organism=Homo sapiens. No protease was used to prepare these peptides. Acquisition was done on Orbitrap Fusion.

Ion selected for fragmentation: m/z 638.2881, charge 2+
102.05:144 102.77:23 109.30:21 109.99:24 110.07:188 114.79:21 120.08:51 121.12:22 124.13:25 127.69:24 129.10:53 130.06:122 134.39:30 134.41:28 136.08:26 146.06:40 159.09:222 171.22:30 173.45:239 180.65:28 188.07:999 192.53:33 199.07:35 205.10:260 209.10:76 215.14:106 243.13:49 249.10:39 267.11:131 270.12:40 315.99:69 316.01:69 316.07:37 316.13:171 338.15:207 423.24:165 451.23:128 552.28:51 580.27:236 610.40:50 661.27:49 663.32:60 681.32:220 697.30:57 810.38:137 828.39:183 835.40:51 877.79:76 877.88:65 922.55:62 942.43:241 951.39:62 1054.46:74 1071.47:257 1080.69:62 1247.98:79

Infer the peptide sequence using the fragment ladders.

In neutral form, the 2+ precursor at m/z 638.2881 has a mass of 1274.562 Da.

b-ion ladder, read starting at the N-terminus, from a single proton (1.007):
b2 243.13: +242.12 = possibly E + L/I, or K + N (order not shown)
b4 451.23: +208.10 = possibly A + H (order not shown)
b5 580.27: +129.04 = E
b6 681.32: +101.05 = T
b7 828.39: +147.07 = F
b8 942.43: +114.04 = N
b9 1071.47: +129.04 = E
Mass difference, last b ion to MH+ minus H2O: 186.09 = W

From these steps alone: <gap 242.12><gap 208.10>ETFNEW.

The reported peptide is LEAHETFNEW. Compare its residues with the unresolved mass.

242.12: LE, 242.127 by calculation
208.10: AH, 208.096 by calculation
The whole peptide comes to 1274.557 Da, against 1274.562 measured.

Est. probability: 99%
Matched peaks: {"102.05": "imm E", "110.07": "imm H", "120.08": "imm F", "159.09": "imm W", "205.10": "y1", "209.10": "AH internal", "215.14": "a2", "243.13": "b2", "249.10": "HE-18 internal", "267.11": "HE internal", "316.13": "y2-18", "338.15": "EAH internal", "423.24": "a4", "451.23": "b4", "552.28": "a5", "580.27": "b5", "663.32": "b6-18", "681.32": "b6", "810.38": "b7-18", "828.39": "b7", "942.43": "b8", "1054.46": "b9-17", "1071.47": "b9"}